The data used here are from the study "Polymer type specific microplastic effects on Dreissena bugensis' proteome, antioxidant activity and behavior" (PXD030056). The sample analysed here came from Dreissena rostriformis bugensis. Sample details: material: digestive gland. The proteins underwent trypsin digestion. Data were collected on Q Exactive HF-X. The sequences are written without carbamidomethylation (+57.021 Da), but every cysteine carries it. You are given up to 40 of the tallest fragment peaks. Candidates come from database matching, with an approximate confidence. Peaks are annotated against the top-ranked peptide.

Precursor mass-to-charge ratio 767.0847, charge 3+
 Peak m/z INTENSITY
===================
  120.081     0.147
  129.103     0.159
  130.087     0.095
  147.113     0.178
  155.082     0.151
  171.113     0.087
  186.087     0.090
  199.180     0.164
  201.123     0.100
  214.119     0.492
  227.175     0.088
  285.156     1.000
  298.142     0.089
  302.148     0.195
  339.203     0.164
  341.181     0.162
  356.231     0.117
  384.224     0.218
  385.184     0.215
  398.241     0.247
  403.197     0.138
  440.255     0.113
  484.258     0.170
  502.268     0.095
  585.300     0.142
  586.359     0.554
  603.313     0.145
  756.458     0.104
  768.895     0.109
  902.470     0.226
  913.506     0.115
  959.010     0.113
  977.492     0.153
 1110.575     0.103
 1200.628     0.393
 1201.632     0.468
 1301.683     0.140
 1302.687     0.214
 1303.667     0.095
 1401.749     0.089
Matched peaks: 147.11 [y1]; 586.36 [y5]; 756.46 [y7]; 1200.63 [y11]; 1301.68 [y12]; 214.12 [b2]; 285.16 [b3]; 384.22 [b4]; 129.10 [y1-H2O]; 130.09 [y1-NH3]; 356.23 [a4]; 155.08 [int. PG]; 171.11 [int. AV]; 186.09 [int. NA]; 201.12 [int. TV]; 302.15 [int. PGF]; 341.18 [int. PDK]; 398.24 [int. NAVL]; 403.20 [int. PGFT]; 502.27 [int. PGFTV]; 603.31 [int. PGFTVT]; 120.08 [imm(F)]; 1201.63 [y11 isotope]; 1302.69 [y12 isotope]
Candidates:
1. VNAVLPGFTVTPMTDAVPDKVK (strong)
Modifications: none
Calculated monoisotopic mass: 2298.2294 Da
Precursor mass error: +1.3 ppm
Explained intensity: 73%
Bond coverage: 8 of 21
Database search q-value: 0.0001
Source protein: (3R)-3-hydroxyacyl-CoA dehydrogenase (DPMN_154077, A0A9D4FMR3)
Position in protein: 187-208
Observed mass: 2298.232 Da